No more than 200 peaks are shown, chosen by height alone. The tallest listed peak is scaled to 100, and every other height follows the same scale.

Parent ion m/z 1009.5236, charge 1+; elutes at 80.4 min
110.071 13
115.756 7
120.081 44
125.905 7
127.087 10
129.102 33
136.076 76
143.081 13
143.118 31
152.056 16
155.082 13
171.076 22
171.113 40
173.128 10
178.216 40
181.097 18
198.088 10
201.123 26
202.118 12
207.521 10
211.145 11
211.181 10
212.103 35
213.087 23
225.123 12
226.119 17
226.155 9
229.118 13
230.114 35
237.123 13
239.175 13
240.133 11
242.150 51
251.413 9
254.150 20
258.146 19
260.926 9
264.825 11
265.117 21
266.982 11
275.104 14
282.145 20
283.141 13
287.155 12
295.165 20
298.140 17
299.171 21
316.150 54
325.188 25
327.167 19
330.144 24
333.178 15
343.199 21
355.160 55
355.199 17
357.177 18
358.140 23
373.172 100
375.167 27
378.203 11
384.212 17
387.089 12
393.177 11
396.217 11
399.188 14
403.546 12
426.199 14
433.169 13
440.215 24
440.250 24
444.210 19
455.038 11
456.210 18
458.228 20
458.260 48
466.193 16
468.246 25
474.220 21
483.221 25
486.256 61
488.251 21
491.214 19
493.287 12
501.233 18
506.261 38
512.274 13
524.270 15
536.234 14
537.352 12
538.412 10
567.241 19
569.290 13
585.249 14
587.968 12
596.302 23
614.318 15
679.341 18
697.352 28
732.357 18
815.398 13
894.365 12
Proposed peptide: GLSDLQTYL 0.99
Modifications: none
Theoretical neutral mass: 1008.5128 Da
Precursor error: +3.5 ppm
Explained intensity: 39%
Bond coverage: 6 of 8
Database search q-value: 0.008
From protein: Probable ATP-dependent RNA helicase DDX60-like (DDX60L, Q5H9U9)
Protein positions: 149-157
Measured neutral mass: 1008.516 Da
Order not fixed by the main ion series: G1-L2, Y8-L9
Peak assignments: Imm-Y at 136.076, a(2) at 143.118, b(2) at 171.113, b(3) at 258.146, y(2) at 295.165, int. LSD-H2O at 298.140, int. LSD at 316.150, int. LQT-H2O at 325.188, int. LQT at 343.199, b(4)-H2O at 355.160, int. DLQ at 357.177, b(4) at 373.172, int. QTY-H2O at 375.167, y(3)-H2O at 378.203, int. QTY at 393.177, y(3) at 396.217, int. SDLQ at 444.210, int. DLQT at 458.228, a(5) at 458.260, b(5)-H2O at 468.246, b(5) at 486.256, y(4)-H2O at 506.261, y(4) at 524.270, b(6)-H2O at 596.302, b(6) at 614.318, b(7)-H2O at 697.352

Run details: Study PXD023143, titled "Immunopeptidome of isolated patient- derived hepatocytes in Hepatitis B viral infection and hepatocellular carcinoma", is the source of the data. Species: Homo sapiens. Sample details: extract: HLA-I bound peptides (immunoprecipitation). The peptides were analyzed without enzymatic digestion. For these measurements the instrument was Orbitrap Fusion Lumos and fragmentation was done by HCD.